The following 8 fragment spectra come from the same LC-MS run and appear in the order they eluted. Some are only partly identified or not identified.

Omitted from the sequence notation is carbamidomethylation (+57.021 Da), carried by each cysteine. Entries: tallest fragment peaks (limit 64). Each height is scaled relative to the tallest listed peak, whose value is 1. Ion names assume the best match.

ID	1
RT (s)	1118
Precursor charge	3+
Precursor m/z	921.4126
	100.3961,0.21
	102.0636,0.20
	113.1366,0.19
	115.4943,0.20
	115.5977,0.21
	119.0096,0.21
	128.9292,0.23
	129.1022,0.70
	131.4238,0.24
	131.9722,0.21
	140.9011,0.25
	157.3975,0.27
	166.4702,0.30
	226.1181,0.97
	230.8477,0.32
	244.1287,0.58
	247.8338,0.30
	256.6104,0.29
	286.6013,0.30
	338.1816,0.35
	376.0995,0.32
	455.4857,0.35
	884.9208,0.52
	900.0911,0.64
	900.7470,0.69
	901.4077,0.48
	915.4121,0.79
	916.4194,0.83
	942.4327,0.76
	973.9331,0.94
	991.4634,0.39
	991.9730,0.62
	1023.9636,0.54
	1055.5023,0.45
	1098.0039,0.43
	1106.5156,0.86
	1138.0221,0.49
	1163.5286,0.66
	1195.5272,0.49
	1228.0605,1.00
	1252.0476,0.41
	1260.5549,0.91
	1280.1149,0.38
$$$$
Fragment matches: y2 (338.1816), y7 (901.4077), y15^2+ (916.4194), y16^2+ (973.9331), y19^2+ (1138.0221), y20^2+ (1195.5272), b2 (244.1287), y20-CH4SO^2+ (1163.5286), b2-H2O (226.1181), precursor-H2O^3+ (915.4121)
Best candidate: DKEDTQVDSEARPM[+15.9949]KDETFGEYR (0.90)

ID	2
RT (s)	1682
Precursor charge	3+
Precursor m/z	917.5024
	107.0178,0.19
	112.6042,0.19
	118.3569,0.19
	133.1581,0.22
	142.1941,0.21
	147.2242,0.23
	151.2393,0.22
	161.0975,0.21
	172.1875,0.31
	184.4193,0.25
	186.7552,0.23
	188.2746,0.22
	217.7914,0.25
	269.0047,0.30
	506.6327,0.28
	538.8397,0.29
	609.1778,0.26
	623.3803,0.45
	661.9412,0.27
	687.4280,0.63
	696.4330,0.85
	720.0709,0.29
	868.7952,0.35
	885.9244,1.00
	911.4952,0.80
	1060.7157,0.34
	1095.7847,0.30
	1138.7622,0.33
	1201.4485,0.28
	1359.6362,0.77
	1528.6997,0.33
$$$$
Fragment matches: y5 (687.4280), y12^2+ (696.4330), b12 (1359.6362), precursor-H2O^3+ (911.4952)
Best candidate: MIMATNRPDTLDPALLRPGRLDRK (0.60)

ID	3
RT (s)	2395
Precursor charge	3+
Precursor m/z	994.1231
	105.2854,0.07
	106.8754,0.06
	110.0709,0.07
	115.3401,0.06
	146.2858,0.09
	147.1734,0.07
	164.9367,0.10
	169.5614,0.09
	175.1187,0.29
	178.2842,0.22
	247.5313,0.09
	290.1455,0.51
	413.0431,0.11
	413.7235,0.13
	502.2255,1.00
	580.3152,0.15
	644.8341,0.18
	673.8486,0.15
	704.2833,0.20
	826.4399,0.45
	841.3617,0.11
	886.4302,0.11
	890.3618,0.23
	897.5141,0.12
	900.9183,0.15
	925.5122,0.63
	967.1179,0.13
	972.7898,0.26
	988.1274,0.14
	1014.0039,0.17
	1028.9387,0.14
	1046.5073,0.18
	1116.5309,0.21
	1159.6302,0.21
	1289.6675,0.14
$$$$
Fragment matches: y1 (175.1187), y2 (290.1455), y4 (502.2255), y6 (704.2833), y7 (890.3618), y9 (1116.5309), b7 (826.4399), b7^2+ (413.7235), b8 (925.5122), b10 (1159.6302), b10^2+ (580.3152), b11^2+ (644.8341), a8 (897.5141), precursor-CH4SO^3+ (972.7898), precursor-H2O^3+ (988.1274), imm H (110.0709)
Best candidate: ALDRLQEVPHEGPM[+15.9949]CDLLWSDPDDR (0.90)

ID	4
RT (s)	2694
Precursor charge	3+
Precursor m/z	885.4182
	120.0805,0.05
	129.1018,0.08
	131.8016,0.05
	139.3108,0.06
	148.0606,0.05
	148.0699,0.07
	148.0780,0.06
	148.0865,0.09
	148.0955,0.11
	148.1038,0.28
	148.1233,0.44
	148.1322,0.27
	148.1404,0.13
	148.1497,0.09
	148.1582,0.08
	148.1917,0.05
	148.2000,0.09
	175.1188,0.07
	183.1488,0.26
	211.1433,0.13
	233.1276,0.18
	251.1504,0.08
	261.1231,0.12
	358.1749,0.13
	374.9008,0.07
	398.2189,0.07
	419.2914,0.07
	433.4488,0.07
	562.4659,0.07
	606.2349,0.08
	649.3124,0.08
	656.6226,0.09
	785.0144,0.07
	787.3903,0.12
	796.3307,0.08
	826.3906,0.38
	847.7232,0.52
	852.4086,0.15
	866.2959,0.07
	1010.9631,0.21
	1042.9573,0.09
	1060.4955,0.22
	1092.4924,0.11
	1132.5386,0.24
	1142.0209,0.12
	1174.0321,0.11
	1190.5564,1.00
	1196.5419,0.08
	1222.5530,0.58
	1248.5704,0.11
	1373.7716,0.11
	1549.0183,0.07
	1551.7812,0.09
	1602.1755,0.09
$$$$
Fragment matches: y1 (175.1188), y5 (649.3124), y6 (796.3307), y10 (1196.5419), y18^2+ (1042.9573), y19^2+ (1092.4924), y20^2+ (1174.0321), y21^2+ (1222.5530), y22^3+ (847.7232), b2 (211.1433), y10-CH4SO (1132.5386), y18-CH4SO^2+ (1010.9631), y19-CH4SO^2+ (1060.4955), y20-CH4SO^2+ (1142.0209), y21-CH4SO^2+ (1190.5564), a2 (183.1488)
Best candidate: LPPYVSNMDRLGDSELAM[+15.9949]VCSQR (0.90)

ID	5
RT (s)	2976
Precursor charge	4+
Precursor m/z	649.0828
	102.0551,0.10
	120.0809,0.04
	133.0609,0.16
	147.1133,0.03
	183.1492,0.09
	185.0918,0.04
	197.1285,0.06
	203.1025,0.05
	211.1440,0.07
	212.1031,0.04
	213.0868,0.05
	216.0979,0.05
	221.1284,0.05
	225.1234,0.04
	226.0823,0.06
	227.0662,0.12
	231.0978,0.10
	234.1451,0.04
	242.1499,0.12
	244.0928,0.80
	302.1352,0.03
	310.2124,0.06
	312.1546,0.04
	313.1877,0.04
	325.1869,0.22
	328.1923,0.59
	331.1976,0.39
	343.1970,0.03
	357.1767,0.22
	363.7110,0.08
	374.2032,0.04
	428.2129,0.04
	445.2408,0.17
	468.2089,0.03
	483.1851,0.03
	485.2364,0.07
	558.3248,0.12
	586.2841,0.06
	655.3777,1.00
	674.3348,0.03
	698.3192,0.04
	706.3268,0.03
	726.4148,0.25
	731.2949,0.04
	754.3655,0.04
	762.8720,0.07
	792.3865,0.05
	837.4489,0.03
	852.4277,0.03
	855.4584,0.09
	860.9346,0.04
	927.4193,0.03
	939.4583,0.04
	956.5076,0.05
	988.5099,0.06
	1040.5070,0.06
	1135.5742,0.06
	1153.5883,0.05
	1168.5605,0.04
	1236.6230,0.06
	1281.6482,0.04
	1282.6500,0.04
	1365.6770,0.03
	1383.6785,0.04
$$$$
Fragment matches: y1 (147.1133), y2 (234.1451), y3 (331.1976), y4 (445.2408), y5 (558.3248), y6 (655.3777), y6^2+ (328.1923), y7 (726.4148), y7^2+ (363.7110), y8 (855.4584), y9 (956.5076), b2 (244.0928), b3 (357.1767), b4 (485.2364), b5 (586.2841), b12^2+ (706.3268), b13^2+ (762.8720), y3-H2O (313.1877), y4-NH3 (428.2129), y8-H2O (837.4489), b2-H2O (226.0823), b2-NH3 (227.0662), b4-NH3 (468.2089), b15-H2O^2+ (860.9346), a2 (216.0979), internal PL-CO (183.1492), internal PS (185.0918), internal PV (197.1285), internal TE-CO (203.1025), internal PL (211.1440), internal NP (212.1031), internal TE-H2O (213.0868), internal TE (231.0978), internal QL (242.1499), internal TEA (302.1352), internal PVL (310.2124), internal PLN (325.1869), internal LQT (343.1970), internal SEEH (483.1851), imm E (102.0551), imm F (120.0809)
Best candidate: DQLQTFSEEHPVLLTEAPLNPSK (0.99)

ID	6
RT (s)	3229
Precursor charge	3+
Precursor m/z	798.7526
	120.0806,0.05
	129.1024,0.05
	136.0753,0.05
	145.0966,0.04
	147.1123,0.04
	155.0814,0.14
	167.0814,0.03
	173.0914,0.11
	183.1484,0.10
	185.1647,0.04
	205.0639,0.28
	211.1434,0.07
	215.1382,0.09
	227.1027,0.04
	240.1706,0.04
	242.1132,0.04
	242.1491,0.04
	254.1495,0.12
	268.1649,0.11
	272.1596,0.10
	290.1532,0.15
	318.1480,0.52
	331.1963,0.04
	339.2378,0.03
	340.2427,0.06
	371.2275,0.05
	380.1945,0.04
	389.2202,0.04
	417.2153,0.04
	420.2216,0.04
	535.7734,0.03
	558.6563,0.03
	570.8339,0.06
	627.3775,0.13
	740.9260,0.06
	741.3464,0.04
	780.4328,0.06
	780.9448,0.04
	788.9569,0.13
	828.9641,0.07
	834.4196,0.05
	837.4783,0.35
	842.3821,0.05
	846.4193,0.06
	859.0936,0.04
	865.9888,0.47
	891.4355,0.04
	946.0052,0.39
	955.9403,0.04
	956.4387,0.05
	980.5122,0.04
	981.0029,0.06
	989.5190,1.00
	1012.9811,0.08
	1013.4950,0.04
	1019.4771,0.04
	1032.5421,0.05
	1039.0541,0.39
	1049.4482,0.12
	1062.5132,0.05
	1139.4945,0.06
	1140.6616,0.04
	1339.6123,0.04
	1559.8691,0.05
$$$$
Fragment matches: y10 (1140.6616), y10^2+ (570.8339), y11^2+ (627.3775), y14^2+ (788.9569), y15^2+ (837.4783), y16^2+ (865.9888), y17^2+ (946.0052), y18^2+ (989.5190), y19^2+ (1039.0541), b2 (205.0639), b3 (318.1480), b4 (417.2153), y14-NH3 (1559.8691), y14-NH3^2+ (780.4328), y15-NH3^2+ (828.9641), y18-H2O^2+ (980.5122), y18-NH3^2+ (981.0029), b3-CH4SO (254.1495), a3 (290.1532), a4 (389.2202), internal GP (155.0814), internal LP-CO (183.1484), internal LP (211.1434), internal PE (227.1027), imm F (120.0806)
Best candidate: M[+15.9949]GLVSCGPPPELPLAQVFGRPR (0.90)

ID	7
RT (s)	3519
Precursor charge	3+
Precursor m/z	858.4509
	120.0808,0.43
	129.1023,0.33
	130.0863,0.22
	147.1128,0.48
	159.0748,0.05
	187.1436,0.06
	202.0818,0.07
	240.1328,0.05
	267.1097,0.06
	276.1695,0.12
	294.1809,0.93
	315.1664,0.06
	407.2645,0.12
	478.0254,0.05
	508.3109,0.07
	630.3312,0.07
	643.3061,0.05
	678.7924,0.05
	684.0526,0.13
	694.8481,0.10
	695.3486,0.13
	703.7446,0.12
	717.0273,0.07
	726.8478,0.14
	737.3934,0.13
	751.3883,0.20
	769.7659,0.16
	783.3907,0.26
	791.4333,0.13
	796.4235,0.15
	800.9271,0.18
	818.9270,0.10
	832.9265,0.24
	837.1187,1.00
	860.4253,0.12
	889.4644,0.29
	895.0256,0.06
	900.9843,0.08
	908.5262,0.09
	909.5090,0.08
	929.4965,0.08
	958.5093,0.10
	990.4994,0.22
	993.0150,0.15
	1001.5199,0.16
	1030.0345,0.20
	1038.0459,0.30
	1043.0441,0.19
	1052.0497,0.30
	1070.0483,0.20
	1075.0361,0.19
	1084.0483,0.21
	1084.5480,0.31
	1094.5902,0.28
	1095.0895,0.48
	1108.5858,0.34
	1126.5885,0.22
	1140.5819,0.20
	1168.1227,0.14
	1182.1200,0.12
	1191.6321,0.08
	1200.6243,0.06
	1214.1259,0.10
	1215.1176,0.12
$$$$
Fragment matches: y1 (147.1128), y2 (294.1809), y3 (407.2645), y4 (508.3109), y8 (796.4235), y9 (909.5090), b12^2+ (726.8478), b13^2+ (783.3907), b14^2+ (832.9265), b15^2+ (889.4644), b20^2+ (1084.0483), b21^2+ (1140.5819), b22^2+ (1214.1259), y1-H2O (129.1023), y1-NH3 (130.0863), y2-H2O (276.1695), b20-H2O^2+ (1075.0361), precursor-CH4SO^3+ (837.1187), internal SGG (202.0818), internal SNI (315.1664), imm F (120.0808), b20^2+ isotope (1084.5480)
Best candidate: SDM[+15.9949]DLRRTLFSNIVLSGGSTLFK (0.90)

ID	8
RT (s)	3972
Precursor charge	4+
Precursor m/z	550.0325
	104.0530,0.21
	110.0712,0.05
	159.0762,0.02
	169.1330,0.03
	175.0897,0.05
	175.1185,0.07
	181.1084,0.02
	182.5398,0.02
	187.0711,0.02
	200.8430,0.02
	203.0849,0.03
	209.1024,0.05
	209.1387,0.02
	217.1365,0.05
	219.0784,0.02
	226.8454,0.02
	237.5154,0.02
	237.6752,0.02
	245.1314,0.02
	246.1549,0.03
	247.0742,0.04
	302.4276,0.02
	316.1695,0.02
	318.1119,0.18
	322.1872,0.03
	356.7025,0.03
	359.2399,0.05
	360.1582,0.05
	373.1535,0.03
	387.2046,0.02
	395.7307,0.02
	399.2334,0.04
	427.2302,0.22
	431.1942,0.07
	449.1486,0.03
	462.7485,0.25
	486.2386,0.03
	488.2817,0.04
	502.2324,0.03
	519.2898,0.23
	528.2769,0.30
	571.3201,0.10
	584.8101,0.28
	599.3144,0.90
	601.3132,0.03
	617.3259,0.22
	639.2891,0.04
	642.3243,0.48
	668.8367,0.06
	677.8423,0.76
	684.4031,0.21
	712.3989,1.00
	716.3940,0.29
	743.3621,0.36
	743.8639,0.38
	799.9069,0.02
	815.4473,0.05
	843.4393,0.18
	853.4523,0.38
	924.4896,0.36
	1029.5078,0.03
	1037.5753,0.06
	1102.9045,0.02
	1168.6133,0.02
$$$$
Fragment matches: y1 (175.1185), y2 (246.1549), y3 (359.2399), y4 (488.2817), y5 (617.3259), y6 (716.3940), y7 (853.4523), y7^2+ (427.2302), y8 (924.4896), y8^2+ (462.7485), y9 (1037.5753), y9^2+ (519.2898), y10 (1168.6133), y10^2+ (584.8101), y11^2+ (642.3243), y12^2+ (677.8423), y13^2+ (743.3621), y14^2+ (799.9069), b3 (399.2334), b4 (528.2769), b5 (599.3144), b6 (712.3989), b6^2+ (356.7025), b7 (843.4393), b9 (1029.5078), y12-H2O^2+ (668.8367), a5 (571.3201), a6 (684.4031), a7 (815.4473), internal AD-CO (159.0762), internal MA-CO (175.0897), internal AH-CO (181.1084), internal AD (187.0711), internal MA (203.0849), internal AH (209.1024), internal LM-CO (217.1365), internal DM-CO (219.0784), internal LM (245.1314), internal DM (247.0742), internal ALM (316.1695), internal MAD (318.1119), internal LAH (322.1872), internal DML (360.1582), internal ALMA (387.2046), internal LMAD (431.1942), internal MADM (449.1486), imm M (104.0530), imm H (110.0712), y13^2+ isotope (743.8639)
Best candidate: RLEEALMADMLAHVEELAR (0.99)

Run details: The material is from Homo sapiens. Conditions of this sample: run type: fraction series; material: purified dynactin complex from brain; treatment: BS3 crosslinking; dose: 1.5 mM BS3; time: 2 hours crosslinking at 4 °C; extract: peptide size exclusion crosslink enrichment; fraction: SEC fraction 10. Proteins were subjected to digestion with trypsin. Spectra from Orbitrap Fusion Lumos.